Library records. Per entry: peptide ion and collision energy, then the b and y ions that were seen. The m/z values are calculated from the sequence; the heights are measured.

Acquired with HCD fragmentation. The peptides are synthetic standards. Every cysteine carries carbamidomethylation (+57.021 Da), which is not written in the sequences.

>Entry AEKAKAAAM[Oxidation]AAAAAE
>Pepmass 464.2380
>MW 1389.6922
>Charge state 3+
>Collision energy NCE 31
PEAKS
148.060 [100%] y1;
515.771 [59%] b11++;
551.290 [50%] b12++;
480.253 [31%] b10++;
219.098 [27%] y2;
201.087 [19%] b2;
586.808 [11%] b13++;
444.734 [9%] b9++;
741.425 [8%] b8;
670.388 [7%] b7;
400.219 [6%] b4;
599.351 [4%] b6;
959.498 [3%] b10;
329.182 [2%] b3;
528.314 [2%] b5;
888.461 [2%] b9;
1030.535 [2%] b11;
1101.572 [1%] b12
//

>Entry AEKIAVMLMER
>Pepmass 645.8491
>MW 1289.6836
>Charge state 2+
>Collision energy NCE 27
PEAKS
849.432 [100%] y7;
962.516 [56%] y8;
545.809 [48%] y9++;
442.266 [39%] b4;
778.395 [33%] y6;
679.327 [29%] y5;
329.182 [18%] b3;
513.303 [11%] b5;
1090.611 [11%] y9;
548.286 [10%] y4;
612.372 [9%] b6;
175.119 [7%] y1;
610.331 [6%] y10++;
201.087 [5%] b2;
435.202 [5%] y3;
304.162 [2%] y2;
743.412 [2%] b7;
856.496 [1%] b8
//

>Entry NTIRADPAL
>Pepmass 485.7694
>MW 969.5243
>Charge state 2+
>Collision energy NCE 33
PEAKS
671.347 [100%] b6;
839.437 [37%] b8;
132.102 [27%] y1;
755.441 [15%] y7;
768.400 [12%] b7;
336.177 [10%] b6++;
216.098 [8%] b2;
300.192 [8%] y3;
485.283 [6%] b4;
642.357 [6%] y6;
384.704 [5%] b7++;
203.139 [3%] y2;
556.320 [3%] b5;
856.489 [3%] y8
//

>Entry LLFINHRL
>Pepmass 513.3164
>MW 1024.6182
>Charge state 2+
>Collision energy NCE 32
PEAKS
652.389 [100%] y5;
539.305 [83%] y4;
799.457 [40%] y6;
227.175 [21%] b2;
326.698 [18%] y5++;
374.244 [18%] b3;
425.262 [17%] y3;
400.232 [15%] y6++;
456.774 [11%] y7++;
288.203 [7%] y2;
270.156 [5%] y4++;
132.102 [4%] y1;
447.769 [3%] b7++;
912.541 [3%] y7
//

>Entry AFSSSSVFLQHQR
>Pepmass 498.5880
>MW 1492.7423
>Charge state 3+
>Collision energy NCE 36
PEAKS
828.448 [100%] y6;
568.295 [38%] y4;
681.379 [35%] y5;
440.236 [28%] y3;
175.119 [18%] y1;
219.113 [15%] b2;
303.178 [13%] y2;
927.516 [13%] y7;
414.727 [11%] y6++;
1014.548 [11%] y8;
1101.580 [8%] y9;
507.778 [5%] y8++;
638.326 [4%] y11++;
341.193 [3%] y5++
//

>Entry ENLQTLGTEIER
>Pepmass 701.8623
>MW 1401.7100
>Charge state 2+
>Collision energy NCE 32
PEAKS
918.489 [100%] y8;
704.357 [96%] y6;
1046.548 [54%] y9;
817.441 [43%] y7;
244.093 [39%] b2;
175.119 [21%] y1;
1159.632 [15%] y10;
357.177 [13%] b3;
647.336 [13%] y5;
417.246 [11%] y3;
304.162 [7%] y2;
546.288 [5%] y4
//